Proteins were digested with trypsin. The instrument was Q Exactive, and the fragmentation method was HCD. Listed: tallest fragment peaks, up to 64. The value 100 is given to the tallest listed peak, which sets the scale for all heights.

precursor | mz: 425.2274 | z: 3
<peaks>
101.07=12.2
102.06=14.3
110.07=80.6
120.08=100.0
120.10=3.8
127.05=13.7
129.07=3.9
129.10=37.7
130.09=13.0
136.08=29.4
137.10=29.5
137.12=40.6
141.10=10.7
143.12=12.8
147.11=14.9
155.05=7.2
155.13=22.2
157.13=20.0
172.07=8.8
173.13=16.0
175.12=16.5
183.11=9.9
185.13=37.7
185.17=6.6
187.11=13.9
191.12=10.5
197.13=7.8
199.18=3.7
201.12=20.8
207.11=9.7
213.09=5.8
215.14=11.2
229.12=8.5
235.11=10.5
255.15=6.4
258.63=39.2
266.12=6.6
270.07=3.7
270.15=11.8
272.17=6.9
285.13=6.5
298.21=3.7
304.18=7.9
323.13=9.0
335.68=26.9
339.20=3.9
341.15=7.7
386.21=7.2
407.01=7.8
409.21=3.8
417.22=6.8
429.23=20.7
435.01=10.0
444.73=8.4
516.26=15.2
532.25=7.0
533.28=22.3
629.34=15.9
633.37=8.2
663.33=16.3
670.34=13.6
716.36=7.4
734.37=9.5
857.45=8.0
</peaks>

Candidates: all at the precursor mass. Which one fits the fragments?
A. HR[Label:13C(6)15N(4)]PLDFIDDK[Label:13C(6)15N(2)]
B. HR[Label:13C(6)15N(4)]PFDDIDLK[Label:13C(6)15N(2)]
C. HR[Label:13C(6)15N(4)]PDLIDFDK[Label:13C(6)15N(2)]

HR[Label:13C(6)15N(4)]PDLIDFDK[Label:13C(6)15N(2)], option C. b and y ions matched to peaks: 4 for A, 3 for B and 10 for C.

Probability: 99%
Peak annotations:
110.07 → imm. H
120.08 → imm. F
137.12 → y1-H2O
155.13 → y1
258.63 → b4^2
270.15 → y2
304.18 → b2
417.22 → y3
429.23 → b7^2
516.26 → b4
532.25 → y4
629.34 → b5
857.45 → b7